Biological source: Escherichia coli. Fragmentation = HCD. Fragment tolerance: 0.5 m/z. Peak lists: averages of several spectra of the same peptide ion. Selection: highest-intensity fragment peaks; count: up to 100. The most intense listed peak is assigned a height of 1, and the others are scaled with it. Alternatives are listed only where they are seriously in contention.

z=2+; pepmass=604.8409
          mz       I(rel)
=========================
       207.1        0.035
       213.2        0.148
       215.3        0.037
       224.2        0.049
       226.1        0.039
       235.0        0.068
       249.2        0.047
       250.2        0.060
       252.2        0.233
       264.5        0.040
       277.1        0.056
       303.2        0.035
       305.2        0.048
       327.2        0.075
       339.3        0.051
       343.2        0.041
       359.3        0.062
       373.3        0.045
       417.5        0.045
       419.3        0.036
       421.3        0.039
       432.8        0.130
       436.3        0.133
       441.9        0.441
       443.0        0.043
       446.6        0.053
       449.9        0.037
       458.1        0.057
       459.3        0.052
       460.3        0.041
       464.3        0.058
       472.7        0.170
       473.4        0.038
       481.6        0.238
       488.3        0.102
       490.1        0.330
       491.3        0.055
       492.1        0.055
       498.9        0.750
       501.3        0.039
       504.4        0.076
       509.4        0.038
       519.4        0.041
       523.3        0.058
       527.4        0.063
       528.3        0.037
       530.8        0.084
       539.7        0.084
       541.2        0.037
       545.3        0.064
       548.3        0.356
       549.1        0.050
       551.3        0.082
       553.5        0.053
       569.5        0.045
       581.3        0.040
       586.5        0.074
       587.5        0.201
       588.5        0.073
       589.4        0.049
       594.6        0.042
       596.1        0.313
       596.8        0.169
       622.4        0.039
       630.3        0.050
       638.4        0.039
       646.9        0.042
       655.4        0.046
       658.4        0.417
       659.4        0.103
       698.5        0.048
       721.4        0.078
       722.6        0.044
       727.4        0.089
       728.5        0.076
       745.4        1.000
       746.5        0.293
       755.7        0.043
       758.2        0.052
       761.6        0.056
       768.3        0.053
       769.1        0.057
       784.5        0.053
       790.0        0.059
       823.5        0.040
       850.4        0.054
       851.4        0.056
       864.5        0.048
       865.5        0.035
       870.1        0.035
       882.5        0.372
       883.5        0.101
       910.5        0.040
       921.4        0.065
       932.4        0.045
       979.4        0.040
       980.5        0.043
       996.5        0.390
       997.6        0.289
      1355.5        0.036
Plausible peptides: {"IVNHSAVEALR": "99%"}
Modified residues: none; Theoretical neutral mass: 1207.6673 Da; Bond coverage: 8 of 10; Order not shown by the fragments: A9-R11
Identified fragments:
b2 213.2
b3 327.2
y3 359.3
y8-H2O(2+) 432.8
a4 436.3
y8(2+) 441.9
b4 464.3
y4 488.3
y9(2+) 498.9
a5 523.3
y10(2+) 548.3
b5 551.3
y5 587.5
y5 iso1 588.5
precursor-H2O(2+) 596.1
precursor-NH3(2+) 596.8
b6 622.4
y6 658.4
y6 iso1 659.4
b7 721.4
b7 iso1 722.6
y7-H2O 727.4
y7 745.4
y7 iso1 746.5
b8 850.4
y8-H2O 864.5
y8 882.5
y8 iso1 883.5
y9 996.5
y9 iso1 997.6